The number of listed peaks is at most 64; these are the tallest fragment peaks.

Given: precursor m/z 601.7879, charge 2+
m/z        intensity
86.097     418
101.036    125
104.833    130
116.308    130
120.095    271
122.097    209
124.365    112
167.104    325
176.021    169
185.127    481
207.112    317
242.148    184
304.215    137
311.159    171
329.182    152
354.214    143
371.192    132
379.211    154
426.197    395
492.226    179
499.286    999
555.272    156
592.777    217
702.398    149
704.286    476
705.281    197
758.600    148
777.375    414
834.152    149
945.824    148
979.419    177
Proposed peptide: GR(+10.01)SDYDGIGSR(+10.01)
Conf.: 0.99
Runners-up: nothing close
Modifications: a heavy SILAC label on R2 and a heavy SILAC label on R11; Calculated monoisotopic mass: 1201.5591 Da; Mass error: +1.8 ppm; Intensity explained: 51%; Bonds covered: 4 of 10; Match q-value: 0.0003; Protein's organism: Homo sapiens; Neutral mass: 1201.561 Da; Residues the ladder does not order: G1-D4, Y5-D6, G7-I8, G9-S10
Labelled peaks:
- 499.29: y5
- 185.13: y1
- 704.29: b6
- 86.10: imm L/I
- 777.38: y7
- 426.20: b4
- 207.11: b2-NH3
- 592.78: prec-H2O 2+
- 329.18: y3

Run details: Species: Homo sapiens. Sample details: strain: HEK293; material: cells; extract: streptavidin pulldown; silac mix: light naive cells vs heavy SBP-tagged eIF4A1-expressing cells. Proteolysis was carried out with trypsin. Measurements were performed with Q Exactive as the instrument.